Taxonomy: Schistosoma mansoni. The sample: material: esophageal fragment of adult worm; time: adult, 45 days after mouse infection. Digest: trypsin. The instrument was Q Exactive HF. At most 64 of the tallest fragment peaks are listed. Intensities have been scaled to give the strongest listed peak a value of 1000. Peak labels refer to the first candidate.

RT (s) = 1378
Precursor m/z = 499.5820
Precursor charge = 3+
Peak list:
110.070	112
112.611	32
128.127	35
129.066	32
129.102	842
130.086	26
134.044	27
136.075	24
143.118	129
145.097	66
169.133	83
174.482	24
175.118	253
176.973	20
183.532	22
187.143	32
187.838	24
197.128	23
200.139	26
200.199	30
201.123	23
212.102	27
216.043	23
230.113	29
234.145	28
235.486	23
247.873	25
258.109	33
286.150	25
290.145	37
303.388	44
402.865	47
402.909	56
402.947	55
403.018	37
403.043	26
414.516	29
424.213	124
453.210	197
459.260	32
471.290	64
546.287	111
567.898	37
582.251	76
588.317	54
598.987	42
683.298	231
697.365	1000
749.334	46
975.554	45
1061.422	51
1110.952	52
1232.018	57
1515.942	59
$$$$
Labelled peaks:
175.12,y1
290.15,y2
453.21,y3
582.25,y4
683.30,y5
471.29,b4
136.08,immonium Y
ID: KQTLQTNTEYDR - 99%
Modified residues: none | Elemental formula: C62H101N19O24 | Precursor mass error: -1.7 ppm | Intensity explained: 19% | Cleavages seen: 6 of 11 | Observed mass: 1495.724 Da | Stretches of unproven order: K1-L4, Q5-N7